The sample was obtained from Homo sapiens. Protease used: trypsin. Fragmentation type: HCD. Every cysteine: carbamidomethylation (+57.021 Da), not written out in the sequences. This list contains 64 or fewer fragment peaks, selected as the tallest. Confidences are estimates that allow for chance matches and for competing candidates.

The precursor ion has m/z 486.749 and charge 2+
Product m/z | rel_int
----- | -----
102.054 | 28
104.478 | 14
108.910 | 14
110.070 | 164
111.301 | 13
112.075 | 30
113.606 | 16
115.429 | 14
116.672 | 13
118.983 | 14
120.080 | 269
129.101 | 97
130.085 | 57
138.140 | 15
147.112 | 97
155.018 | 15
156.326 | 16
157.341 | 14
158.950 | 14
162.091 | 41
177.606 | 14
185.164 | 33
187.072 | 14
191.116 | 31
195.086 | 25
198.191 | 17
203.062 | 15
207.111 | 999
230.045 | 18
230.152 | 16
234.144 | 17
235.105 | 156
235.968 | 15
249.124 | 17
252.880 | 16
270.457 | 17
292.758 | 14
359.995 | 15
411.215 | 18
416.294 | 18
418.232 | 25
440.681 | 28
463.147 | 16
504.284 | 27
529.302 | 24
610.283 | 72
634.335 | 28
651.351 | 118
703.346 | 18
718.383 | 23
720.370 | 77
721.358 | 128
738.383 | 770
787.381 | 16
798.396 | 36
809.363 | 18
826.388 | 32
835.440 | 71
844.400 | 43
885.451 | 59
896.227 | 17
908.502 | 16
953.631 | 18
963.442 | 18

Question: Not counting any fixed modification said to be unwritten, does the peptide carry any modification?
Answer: The answer is no.

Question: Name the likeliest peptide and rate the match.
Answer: SFSFRNSK, 99%

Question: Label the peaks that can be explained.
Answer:
120.080 immonium F
129.101 y_1-H2O
130.085 y_1-NH3
147.112 y_1
207.111 a_2
234.144 y_2
235.105 b_2
504.284 y_4
651.351 y_5
720.370 y_6-H2O
721.358 y_6-NH3
738.383 y_6
885.451 y_7

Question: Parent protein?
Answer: GMP reductase 2 (GMPR2, Q9P2T1), residues 35 to 42.